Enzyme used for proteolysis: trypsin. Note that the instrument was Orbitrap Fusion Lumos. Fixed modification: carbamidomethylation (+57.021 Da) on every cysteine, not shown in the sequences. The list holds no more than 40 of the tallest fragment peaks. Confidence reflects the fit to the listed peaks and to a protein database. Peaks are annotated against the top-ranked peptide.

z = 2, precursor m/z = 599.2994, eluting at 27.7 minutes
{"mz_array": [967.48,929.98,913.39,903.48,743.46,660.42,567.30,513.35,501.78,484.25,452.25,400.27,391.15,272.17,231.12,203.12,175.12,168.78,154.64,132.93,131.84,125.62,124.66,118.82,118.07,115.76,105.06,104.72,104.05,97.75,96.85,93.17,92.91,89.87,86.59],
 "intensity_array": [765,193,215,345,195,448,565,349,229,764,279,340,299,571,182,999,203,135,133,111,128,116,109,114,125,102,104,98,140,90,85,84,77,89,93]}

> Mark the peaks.
ion	m/z
imm. M	104.05
y(1)	175.12
a(2)	203.12
b(2)	231.12
y(2)	272.17
b(3)	391.15
y(3)	400.27
y(7)-CH4SO++	452.25
y(7)++	484.25
y(4)	513.35
prec-CH4SO++	567.30
y(5)	660.42
y(6)-CH4SO	743.46
y(7)-CH4SO	903.48
y(7)	967.48

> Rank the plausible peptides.
MVCM[+15.9949]FIKPR, very strong